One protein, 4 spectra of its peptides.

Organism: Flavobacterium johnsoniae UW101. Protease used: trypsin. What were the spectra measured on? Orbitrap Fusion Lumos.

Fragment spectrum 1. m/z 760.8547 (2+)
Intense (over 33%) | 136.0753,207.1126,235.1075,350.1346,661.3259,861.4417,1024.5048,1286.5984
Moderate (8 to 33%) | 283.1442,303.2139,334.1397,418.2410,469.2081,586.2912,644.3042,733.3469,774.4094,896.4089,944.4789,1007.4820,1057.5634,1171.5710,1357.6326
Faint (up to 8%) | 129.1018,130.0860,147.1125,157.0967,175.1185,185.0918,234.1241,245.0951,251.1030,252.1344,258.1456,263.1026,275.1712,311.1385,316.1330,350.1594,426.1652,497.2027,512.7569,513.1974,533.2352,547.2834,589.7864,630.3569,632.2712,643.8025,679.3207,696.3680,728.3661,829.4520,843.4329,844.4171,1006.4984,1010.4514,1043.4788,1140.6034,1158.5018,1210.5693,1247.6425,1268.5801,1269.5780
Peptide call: YADFYSINEDRK
P(correct): 99%
Peak labels: y1 147.1125, y2 303.2139, y3 418.2410, y4 547.2834, y5 661.3259, y6 774.4094, y7 861.4417, y8 1024.5048, y8++ 512.7569, y9 1171.5710, y9++ 586.2912, y10 1286.5984, y10++ 643.8025, y11 1357.6326, y11++ 679.3207, b2 235.1075, b3 350.1346, b4 497.2027, y1-H2O 129.1018, y1-NH3 130.0860, y5-NH3 644.3042, y7-H2O 843.4329, y7-NH3 844.4171, y8-H2O 1006.4984, y8-NH3 1007.4820, y10-H2O 1268.5801, y10-NH3 1269.5780, a2 207.1126, a4 469.2081, YS internal 251.1030, DF internal 263.1026, FY-CO internal 283.1442, FY internal 311.1385, ADF internal 334.1397, DFY internal 426.1652, DFYS internal 513.1974, imm(Y) 136.0753

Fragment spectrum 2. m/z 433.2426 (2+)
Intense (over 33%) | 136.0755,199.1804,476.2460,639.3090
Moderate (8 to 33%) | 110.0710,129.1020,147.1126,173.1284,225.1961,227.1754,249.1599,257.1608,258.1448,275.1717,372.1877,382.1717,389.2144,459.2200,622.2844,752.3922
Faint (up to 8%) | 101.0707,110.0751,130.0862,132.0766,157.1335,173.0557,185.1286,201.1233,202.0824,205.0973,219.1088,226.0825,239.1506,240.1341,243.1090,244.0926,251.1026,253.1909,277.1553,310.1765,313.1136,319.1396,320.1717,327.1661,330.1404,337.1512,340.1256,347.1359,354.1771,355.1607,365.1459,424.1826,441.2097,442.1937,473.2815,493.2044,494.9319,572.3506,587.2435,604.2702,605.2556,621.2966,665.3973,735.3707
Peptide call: LLYSNQK
P(correct): 99%
Peak labels: y1 147.1126, y2 275.1717, y3 389.2144, y4 476.2460, y5 639.3090, y6 752.3922, b2 227.1754, y1-H2O 129.1020, y1-NH3 130.0862, y2-H2O 257.1608, y2-NH3 258.1448, y3-NH3 372.1877, y4-NH3 459.2200, y5-H2O 621.2966, y5-NH3 622.2844, y6-NH3 735.3707, a2 199.1804, SN internal 202.0824, NQ internal 243.1090, LY-CO internal 249.1599, YS internal 251.1026, LY internal 277.1553, SNQ internal 330.1404, YSN-H2O internal 347.1359, YSN internal 365.1459, YSNQ internal 493.2044, imm(Q) 101.0707, imm(Y) 136.0755

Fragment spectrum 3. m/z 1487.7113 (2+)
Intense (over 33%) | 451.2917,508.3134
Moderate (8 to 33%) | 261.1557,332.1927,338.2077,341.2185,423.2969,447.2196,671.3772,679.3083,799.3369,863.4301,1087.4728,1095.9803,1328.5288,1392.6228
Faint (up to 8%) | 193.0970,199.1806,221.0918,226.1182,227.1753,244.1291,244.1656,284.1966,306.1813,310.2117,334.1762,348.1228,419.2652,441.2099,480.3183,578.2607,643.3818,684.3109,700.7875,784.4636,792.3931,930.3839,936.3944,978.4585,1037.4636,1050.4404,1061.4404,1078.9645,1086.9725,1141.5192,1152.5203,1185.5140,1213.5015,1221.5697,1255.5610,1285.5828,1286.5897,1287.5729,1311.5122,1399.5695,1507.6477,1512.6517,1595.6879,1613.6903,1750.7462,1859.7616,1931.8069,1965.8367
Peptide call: (pyro)-QILIGYIPGATNGWDHNYDALTMDANK
P(correct): 99%
Peak labels: y2 261.1557, y3 332.1927, y4 447.2196, y5 578.2607, y6 679.3083, y7 792.3931, y8 863.4301, y9 978.4585, y10 1141.5192, y11 1255.5610, y12 1392.6228, y13 1507.6477, y15 1750.7462, y17 1965.8367, y20++ 1095.9803, y21++ 1152.5203, b3 338.2077, b4 451.2917, b5 508.3134, b6 671.3772, b7 784.4636, y2-NH3 244.1291, y20-H2O++ 1086.9725, y20-NH3++ 1087.4728, a3 310.2117, a4 423.2969, a5 480.3183, a6 643.3818, GY-CO internal 193.0970, IL-CO internal 199.1806, GY internal 221.0918, PGA internal 226.1182, IL internal 227.1753, LIG internal 284.1966, IGY internal 334.1762, TMD internal 348.1228, PGATN internal 441.2099

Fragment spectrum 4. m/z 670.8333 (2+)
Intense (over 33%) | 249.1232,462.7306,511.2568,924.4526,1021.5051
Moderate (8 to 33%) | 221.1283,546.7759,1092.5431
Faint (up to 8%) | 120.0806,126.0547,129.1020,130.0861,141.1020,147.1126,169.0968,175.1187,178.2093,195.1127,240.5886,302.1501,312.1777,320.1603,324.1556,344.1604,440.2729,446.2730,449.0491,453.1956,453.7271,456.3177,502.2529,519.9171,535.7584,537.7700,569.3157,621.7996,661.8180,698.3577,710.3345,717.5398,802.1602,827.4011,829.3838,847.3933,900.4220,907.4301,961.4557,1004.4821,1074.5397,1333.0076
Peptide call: TFAPPEEEKHR
P(correct): 99%
Peak labels: y1 175.1187, y2 312.1777, y3 440.2729, y4 569.3157, y5 698.3577, y6 827.4011, y7 924.4526, y7++ 462.7306, y8 1021.5051, y8++ 511.2568, y9 1092.5431, y9++ 546.7759, b2 249.1232, b3 320.1603, y7-NH3 907.4301, y7-H2O++ 453.7271, y8-NH3 1004.4821, y8-H2O++ 502.2529, y9-H2O 1074.5397, y9-H2O++ 537.7700, b3-H2O 302.1501, a2 221.1283, AP-CO internal 141.1020, AP internal 169.0968, PP internal 195.1127, PPE internal 324.1556, PPEE internal 453.1956, PPEEEK internal 710.3345, imm(F) 120.0806

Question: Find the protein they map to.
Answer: T9SS C-terminal target domain-containing protein (Fjoh_3818, A5FD96).

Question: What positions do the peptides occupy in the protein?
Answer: TFAPPEEEKHR (46-56), QILIGYIPGATNGWDHNYDALTMDANK (70-96), YADFYSINEDRK (97-108), LLYSNQK (234-240).

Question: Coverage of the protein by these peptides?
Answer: Together they cover 57 out of 276 residues (21%).